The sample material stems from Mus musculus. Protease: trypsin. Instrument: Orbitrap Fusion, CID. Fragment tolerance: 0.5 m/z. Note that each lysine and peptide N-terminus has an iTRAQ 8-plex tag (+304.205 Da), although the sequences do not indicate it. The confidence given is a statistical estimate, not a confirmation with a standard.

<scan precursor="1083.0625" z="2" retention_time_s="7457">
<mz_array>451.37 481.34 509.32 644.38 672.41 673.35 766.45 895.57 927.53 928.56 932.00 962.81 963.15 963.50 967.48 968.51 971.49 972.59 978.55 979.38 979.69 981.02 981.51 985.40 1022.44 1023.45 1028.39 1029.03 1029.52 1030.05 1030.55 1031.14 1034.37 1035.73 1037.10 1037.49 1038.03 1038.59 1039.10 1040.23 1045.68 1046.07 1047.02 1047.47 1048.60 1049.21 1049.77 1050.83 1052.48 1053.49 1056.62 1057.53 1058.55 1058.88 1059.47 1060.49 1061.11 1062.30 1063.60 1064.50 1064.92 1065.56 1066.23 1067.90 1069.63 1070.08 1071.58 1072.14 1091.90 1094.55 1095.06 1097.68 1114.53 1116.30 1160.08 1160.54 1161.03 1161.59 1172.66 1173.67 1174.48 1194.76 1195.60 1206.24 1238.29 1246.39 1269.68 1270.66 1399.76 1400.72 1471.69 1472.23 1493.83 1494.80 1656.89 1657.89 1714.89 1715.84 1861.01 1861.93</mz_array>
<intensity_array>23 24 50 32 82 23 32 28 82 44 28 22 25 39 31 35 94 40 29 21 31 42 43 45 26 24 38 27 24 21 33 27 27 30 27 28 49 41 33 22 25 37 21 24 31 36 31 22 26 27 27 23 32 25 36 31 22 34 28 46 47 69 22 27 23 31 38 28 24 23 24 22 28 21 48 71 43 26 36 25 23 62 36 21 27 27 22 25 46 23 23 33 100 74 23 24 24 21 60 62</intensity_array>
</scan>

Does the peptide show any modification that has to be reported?
No modifications to list.

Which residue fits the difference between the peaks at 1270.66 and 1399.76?
For a gap of 129.10, the match is glutamate (E), with residue mass 129.04.

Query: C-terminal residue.
It is lysine (K).

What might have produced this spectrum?
- GFYPSDISVEWEK (confidence 95%)

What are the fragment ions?
451.37 is y(1); 481.34 is a(2); 509.32 is b(2); 644.38 is a(3); 672.41 is b(3); 673.35 is b(3) 13C; 766.45 is y(3); 895.57 is y(4); 971.49 is b(6); 972.59 is b(6) 13C; 1056.62 is a(7); 1063.60 is y(6)-H2O; 1194.76 is y(7); 1195.60 is y(7) 13C; 1270.66 is b(9); 1399.76 is b(10); 1400.72 is b(10) 13C; 1493.83 is y(10); 1494.80 is y(10) 13C; 1656.89 is y(11); 1657.89 is y(11) 13C; 1714.89 is b(12); 1715.84 is b(12) 13C

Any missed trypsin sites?
The peptide contains none.

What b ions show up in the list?
b2, b3, b6, b9, b10 and b12.

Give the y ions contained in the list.
y1, y3, y4, y7, y10 and y11.

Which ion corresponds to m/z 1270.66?
The signal at m/z 1270.66 is annotated b(9): the first 9 residues (GFYPSDISV), charge 1+.